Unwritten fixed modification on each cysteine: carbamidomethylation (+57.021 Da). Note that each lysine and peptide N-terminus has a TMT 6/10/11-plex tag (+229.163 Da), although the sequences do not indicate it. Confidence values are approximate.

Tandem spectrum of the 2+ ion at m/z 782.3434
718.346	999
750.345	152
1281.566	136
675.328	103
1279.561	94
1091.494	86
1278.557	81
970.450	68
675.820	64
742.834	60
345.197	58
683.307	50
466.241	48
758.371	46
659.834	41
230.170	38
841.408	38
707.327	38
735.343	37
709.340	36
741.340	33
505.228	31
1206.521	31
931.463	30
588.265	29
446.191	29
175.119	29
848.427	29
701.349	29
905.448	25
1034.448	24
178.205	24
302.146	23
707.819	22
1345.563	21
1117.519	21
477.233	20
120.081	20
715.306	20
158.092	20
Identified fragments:
175.119 y1
466.241 y4
345.197 b1
505.228 b2
158.092 y1-NH3
302.146 y3-NH3
735.343 y7-CH4SO
848.427 y8-CH4SO
588.265 b3-CH4SO
701.349 b4-CH4SO
758.371 b5-CH4SO
1034.448 b7-CH4SO
477.233 a2
750.345 p-CH4SO++
120.081 imm(F)
230.170 whole tag
Peptide call: DCM[Oxidation]LGM[Oxidation]EFSGR (prob. 90%)
PTMs: oxidation on M3 and oxidation on M6; Monoisotopic mass: 1562.6730 Da; Share of listed intensity explained: 23%; Protein: Fatty acid synthase (Fasn, P19096); Species: Mus musculus

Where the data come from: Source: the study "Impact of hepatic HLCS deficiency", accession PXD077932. The sample was sourced from Mus musculus. The sample: run type: fraction series; material: liver; genotype: Hlcs floxed; time: 24 h fasted; tmt mix: eGFP-injected control and iCre-injected Hlcs liver knockout; fraction: 11. Protease: trypsin. Setup: Orbitrap Fusion Lumos, HCD.